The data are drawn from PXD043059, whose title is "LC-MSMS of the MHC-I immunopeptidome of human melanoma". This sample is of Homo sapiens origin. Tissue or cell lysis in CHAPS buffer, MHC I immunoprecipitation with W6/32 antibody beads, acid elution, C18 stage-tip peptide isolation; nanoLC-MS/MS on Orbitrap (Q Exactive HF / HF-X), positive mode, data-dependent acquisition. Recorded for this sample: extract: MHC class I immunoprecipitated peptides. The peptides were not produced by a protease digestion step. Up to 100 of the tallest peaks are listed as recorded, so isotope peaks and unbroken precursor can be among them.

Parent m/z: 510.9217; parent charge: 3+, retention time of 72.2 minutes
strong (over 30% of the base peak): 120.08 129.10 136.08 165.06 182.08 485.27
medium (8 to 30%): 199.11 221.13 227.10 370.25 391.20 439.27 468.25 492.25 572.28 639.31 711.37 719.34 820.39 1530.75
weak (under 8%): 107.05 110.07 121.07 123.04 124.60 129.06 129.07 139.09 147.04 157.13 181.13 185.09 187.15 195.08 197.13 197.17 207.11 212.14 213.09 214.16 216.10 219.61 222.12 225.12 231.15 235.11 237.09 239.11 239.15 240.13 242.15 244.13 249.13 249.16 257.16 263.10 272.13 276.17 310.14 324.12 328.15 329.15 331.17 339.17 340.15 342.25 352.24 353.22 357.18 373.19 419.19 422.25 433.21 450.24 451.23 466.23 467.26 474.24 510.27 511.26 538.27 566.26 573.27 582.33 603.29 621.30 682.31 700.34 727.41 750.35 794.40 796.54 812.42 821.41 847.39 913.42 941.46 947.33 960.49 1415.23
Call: KQIDPETFKDFY
Chance of being right: 99%
Elemental formula: C72H103N15O22
Precursor mass error: +2.0 ppm
Share of listed intensity explained: 65%
Bonds covered: 9 of 11
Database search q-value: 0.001
Protein's organism: Homo sapiens
Fragment assignments: 120.08: b2-18^2+; 136.08: immonium Y; 182.08: y1; 185.09: int(DP-28); 199.11: int(PE-28); 213.09: int(DP); 214.16: int(QI-28); 221.13: int(TF-28); 227.10: int(PE); 235.11: int(DF-28); 239.15: b2-18; 240.13: b2-17; 242.15: int(QI); 244.13: int(KD); 249.13: int(TF); 257.16: b2; 263.10: int(DF); 276.17: int(FK); 310.14: int(PET-18); 328.15: int(PET); 329.15: y2; 342.25: a3; 352.24: b3-18; 353.22: b3-17; 357.18: int(QID); 370.25: b3; 391.20: int(FKD); 467.26: b4-18; 468.25: b4-17; 485.27: b4; 492.25: int(TFKD); 538.27: int(FKDF); 572.28: y4; 582.33: b5; 711.37: b6; 719.34: y5; 794.40: b7-18; 812.42: b7; 820.39: y6; 1530.75: p